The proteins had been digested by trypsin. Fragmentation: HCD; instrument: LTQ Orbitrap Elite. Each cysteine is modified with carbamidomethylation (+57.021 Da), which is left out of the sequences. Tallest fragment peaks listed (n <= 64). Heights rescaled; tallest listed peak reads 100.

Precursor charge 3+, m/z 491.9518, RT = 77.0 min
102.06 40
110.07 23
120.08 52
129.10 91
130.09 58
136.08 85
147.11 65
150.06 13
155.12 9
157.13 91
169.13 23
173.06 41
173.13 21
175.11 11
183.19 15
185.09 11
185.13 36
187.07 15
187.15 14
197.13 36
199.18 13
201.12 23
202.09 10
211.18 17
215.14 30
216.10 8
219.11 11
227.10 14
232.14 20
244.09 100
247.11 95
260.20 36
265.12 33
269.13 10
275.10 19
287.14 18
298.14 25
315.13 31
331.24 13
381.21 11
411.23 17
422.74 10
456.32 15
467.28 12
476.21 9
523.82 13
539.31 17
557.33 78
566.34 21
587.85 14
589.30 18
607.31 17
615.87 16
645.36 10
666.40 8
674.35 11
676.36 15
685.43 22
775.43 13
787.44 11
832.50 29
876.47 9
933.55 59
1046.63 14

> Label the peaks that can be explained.
y1	147.11
y2	260.20
y3	331.24
y5	557.33
y6	685.43
y7	832.50
y8	933.55
y8++	467.28
y9	1046.63
y9++	523.82
y11++	587.85
y12++	645.36
b2	185.13
y1-H2O	129.10
y1-NH3	130.09
a2	157.13
int(ADG)	244.09
int(PEA)	298.14
int(ADGA)	315.13
int(PEAL)	411.23
immonium E	102.06
immonium F	120.08

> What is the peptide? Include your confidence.
LADGAITFKPEALK, 0.99

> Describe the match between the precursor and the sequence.
Error in ppm: +6.6 (calculated m/z 491.9486).

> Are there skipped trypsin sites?
There are none.

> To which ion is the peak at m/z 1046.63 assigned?
The annotation at m/z 1046.63 is y9, which stands for the last 9 residues (ITFKPEALK), charge 1+.